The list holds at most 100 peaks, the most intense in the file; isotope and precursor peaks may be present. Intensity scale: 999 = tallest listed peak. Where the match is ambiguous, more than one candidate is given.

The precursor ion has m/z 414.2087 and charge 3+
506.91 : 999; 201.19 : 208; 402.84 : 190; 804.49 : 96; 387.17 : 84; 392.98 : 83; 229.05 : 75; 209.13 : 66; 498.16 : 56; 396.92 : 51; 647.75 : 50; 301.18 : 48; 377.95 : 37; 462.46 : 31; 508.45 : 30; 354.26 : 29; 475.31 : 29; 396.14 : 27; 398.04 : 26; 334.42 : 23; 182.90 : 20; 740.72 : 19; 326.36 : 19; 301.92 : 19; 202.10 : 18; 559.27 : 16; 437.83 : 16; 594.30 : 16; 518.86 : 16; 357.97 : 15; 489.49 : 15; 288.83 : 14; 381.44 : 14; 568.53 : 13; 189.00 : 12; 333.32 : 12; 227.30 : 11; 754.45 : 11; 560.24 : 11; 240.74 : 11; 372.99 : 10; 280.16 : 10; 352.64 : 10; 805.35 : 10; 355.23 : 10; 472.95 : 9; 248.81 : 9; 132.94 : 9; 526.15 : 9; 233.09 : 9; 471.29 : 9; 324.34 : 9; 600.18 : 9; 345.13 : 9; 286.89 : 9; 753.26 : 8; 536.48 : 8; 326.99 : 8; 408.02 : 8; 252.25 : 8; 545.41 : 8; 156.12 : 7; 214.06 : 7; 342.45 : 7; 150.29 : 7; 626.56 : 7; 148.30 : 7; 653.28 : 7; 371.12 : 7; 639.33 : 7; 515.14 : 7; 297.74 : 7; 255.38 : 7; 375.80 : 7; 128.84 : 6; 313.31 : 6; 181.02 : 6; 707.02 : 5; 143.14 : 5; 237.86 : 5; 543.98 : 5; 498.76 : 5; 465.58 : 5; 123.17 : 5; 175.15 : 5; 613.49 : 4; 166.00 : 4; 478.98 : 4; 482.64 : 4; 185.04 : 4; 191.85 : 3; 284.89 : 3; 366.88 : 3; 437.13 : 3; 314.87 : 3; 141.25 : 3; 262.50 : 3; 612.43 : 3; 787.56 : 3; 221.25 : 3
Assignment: DIAHPINM(ox)GTR, probability 0.99
Bonds covered: 3 of 10
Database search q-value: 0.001
Residues whose order the peaks leave open: D1-I2, A3-H4, I6-R11
Peak labels: y9++ 506.91, a2 201.19, y7++ 402.84, y7 804.49, b2 229.05, y6++ 354.26, y7 iso1 805.35

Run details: Organisms in this study: Acetobacterium wieringae and Anaerotignum neopropionicum DSM 3847. Cell pellets lysed in SDS buffer with sonication; 60 µg protein run shortly on SDS-PAGE, lane cut into four slices, reduced, alkylated, in-gel trypsin digested, C18 cleanup; nanoLC C18 reversed phase, LTQ-Orbitrap XL positive mode, data-dependent CID MS/MS, label-free quantitation. Recorded for this sample: strain: Acetobacterium wieringae strain JM + Anaerotignum neopropionicum DSM 3847; material: cell pellet; treatment: carbon monoxide with 20 mM acetate; medium: basal medium with 1 mM formate, 0.1 g/L yeast extract, 20 mM acetate, CO/N2/CO2 (50:30:20) headspace; time: day 15; extract: SDS lysate, in-gel trypsin digest; fraction: gel slice 4. Protein cleavage by trypsin. Fragmentation mode: CID. Fragment m/z values are accurate only to about 0.5.